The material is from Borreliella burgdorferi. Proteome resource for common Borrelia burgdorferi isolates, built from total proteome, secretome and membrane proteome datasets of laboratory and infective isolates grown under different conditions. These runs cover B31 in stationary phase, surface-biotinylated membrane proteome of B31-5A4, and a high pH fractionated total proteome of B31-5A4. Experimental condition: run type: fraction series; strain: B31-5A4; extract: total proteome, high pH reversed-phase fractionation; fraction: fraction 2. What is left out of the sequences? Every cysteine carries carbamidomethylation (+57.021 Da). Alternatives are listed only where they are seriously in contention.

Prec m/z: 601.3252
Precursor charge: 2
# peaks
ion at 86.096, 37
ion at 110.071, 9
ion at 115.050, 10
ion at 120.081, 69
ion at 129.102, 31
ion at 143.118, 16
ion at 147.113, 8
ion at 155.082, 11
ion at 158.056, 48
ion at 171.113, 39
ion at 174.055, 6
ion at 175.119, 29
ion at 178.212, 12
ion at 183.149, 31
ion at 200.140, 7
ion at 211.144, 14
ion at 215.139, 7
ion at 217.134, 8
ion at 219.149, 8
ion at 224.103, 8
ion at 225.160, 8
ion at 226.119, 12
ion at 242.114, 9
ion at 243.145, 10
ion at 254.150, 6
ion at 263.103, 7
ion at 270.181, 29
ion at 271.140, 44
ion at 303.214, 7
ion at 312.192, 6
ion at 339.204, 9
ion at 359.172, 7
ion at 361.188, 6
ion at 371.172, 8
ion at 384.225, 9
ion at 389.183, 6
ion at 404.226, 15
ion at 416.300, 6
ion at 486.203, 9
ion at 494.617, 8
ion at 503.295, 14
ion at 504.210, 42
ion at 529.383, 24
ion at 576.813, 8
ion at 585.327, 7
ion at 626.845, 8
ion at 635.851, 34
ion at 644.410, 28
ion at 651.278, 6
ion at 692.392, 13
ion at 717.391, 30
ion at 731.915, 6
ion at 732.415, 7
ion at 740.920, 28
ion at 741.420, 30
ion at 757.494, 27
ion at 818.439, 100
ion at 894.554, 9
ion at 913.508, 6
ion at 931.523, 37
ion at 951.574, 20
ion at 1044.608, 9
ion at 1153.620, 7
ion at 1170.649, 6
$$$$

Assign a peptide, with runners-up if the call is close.
(ac)-DLLESVNNKK
Chance of being right: 0.99
Not ruled out: none

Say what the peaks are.
y7 818.439, imm(L/I) 86.096, y8 931.523, y1-H2O 129.102, y4 503.295, y9 1044.608, y1 147.113, y8-H2O 913.508

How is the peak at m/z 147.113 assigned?
Identity of m/z 147.113: y1 - the last residue (K), charge 1+.

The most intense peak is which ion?
The peak at m/z 818.439 belongs to y7, i.e. the last 7 residues (ESVNNKK), charge 1+.

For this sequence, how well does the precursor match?
Calculated m/z: 601.3248; error: +0.7 ppm.

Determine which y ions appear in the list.
y1, y4, y7, y8 and y9.